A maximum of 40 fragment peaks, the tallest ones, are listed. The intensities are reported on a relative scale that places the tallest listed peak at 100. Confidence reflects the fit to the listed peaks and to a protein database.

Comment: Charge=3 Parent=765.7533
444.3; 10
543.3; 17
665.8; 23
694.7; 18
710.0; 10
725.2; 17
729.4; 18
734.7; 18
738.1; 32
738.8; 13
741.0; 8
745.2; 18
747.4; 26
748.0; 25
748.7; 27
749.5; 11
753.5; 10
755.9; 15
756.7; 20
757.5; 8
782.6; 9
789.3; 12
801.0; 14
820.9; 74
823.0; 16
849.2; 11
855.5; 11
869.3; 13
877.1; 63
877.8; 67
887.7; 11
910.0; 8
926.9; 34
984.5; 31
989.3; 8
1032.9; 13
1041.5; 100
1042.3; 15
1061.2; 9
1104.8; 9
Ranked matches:
1) DVNDVLTALDVVLAEGLAKPDK (90%)
Mods: none | Formula: C101H171N25O35 | Calculated monoisotopic mass: 2294.2369 Da | Error: +0.5 ppm | Intensity explained: 42% | Backbone bonds with an ion: 6 of 21 | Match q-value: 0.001 | Observed mass: 2294.238 Da | Order taken from the database: D1-V2, T7-A8, L9-K22
Fragment ions:
1041.5	y10 or y20(2+)
820.9	y16(2+)
877.1	y17(2+)
926.9	y18(2+)
984.5	y19(2+)
694.7	y20(3+)
734.7	y14(2+)
543.3	b5
444.3	b4

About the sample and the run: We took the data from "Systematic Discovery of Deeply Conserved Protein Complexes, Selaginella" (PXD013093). The sample was obtained from Selaginella moellendorffii. Experimental condition: run type: fraction series; material: green tissue; extract: native protein extract, size exclusion chromatography; fraction: SEC fraction 04. The peptides come from proteins digested with trypsin. Instrument: Orbitrap Fusion Lumos. The fragment scans are low resolution (about ±0.5 m/z).